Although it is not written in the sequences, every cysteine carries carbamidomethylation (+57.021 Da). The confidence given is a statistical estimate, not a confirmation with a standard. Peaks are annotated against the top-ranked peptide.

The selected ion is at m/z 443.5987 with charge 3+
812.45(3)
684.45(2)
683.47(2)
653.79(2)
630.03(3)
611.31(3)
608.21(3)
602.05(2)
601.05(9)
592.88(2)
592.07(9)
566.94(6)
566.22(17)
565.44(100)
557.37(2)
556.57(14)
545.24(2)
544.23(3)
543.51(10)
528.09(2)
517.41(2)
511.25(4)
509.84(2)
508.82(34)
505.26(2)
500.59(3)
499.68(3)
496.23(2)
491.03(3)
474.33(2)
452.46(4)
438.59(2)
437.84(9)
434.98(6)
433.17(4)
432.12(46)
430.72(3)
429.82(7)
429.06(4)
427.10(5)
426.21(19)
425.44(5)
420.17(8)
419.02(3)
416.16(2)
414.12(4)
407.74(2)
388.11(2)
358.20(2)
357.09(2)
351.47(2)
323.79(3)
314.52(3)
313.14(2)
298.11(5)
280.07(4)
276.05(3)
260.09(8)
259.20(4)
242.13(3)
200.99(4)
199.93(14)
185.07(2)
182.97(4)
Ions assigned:
276.05 → y2 +EK
323.79 → y5++ +ELK
452.46 → y7++ +KE
508.82 → y8++ +L
565.44 → y9++ +L
199.93 → b2 +AQ
426.21 → b4 +LL
812.45 → b7 +KEE
592.07 → b10++ +LKE
556.57 → y9-H2O++
437.84 → precursor-H2O+++
427.10 → b4 iso1
Peptide call: AQLLKEELKEK [99%]
Chemical formula: C59H105N15O19 | Precursor error: +2.4 ppm | Intensity explained: 48% | Bond coverage: 7 of 10 | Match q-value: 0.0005

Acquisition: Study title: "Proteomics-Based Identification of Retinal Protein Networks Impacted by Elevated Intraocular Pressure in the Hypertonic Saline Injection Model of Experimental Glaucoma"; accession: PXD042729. The sample under study is from Rattus norvegicus. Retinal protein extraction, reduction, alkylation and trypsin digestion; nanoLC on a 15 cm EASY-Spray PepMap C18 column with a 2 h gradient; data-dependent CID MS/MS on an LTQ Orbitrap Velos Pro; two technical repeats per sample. Conditions of this sample: strain: Brown Norway; material: retina; health: ocular hypertension; treatment: hypertonic saline episcleral vein injection; time: 3 weeks after ocular hypertension. The digest was prepared with trypsin. Instrument = LTQ Orbitrap Velos. Low-resolution MS/MS; allow 0.5 m/z on fragment masses.